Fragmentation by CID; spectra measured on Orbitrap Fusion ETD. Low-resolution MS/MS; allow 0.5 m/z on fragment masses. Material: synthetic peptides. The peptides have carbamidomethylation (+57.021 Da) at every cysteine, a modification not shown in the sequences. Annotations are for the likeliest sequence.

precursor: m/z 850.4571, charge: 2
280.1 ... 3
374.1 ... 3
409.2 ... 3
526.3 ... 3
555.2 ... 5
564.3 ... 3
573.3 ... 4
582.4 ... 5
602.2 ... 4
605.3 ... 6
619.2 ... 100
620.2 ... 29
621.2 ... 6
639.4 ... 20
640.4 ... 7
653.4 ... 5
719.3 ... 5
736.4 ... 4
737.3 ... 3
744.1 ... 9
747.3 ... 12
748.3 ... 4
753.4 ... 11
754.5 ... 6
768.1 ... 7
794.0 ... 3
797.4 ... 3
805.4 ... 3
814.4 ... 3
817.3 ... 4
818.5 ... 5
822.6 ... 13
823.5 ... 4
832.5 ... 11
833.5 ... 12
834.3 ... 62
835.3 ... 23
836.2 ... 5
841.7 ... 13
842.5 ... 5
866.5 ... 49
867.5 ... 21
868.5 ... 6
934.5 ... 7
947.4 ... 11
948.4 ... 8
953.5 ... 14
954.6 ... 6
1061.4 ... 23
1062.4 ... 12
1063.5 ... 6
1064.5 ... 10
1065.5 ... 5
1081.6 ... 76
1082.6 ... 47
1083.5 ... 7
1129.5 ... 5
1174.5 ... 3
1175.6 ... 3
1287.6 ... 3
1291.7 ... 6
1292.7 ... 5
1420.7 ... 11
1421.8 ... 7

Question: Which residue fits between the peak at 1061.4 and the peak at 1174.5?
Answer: The residue mass of leucine or isoleucine (L/I) is 113.1, which matches the gap of 113.1.

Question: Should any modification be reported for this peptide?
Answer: Yes, namely oxidation on M15.

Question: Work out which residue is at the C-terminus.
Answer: Methionine, written M.

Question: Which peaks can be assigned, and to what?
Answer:
280.1	y2
409.2	y3
526.3	b5
602.2	y5-NH3
619.2	y5
620.2	y5 M+1
639.4	b6
640.4	b6 M+1
736.4	b7-NH3
744.1	y13++
747.3	y6
748.3	y6 M+1
753.4	b7
754.5	b7 M+1
817.3	y7-NH3
834.3	y7
835.3	y7 M+1
866.5	b8
867.5	b8 M+1
947.4	y8
948.4	y8 M+1
953.5	b9
954.6	b9 M+1
1061.4	y9
1062.4	y9 M+1
1064.5	b10-NH3
1065.5	b10-NH3 M+1
1081.6	b10
1082.6	b10 M+1
1174.5	y10
1287.6	y11
1291.7	b12
1292.7	b12 M+1
1420.7	b13
1421.8	b13 M+1

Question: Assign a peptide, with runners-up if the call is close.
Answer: NVAKLLNISQPLENM[+15.9949] (confidence 0.99)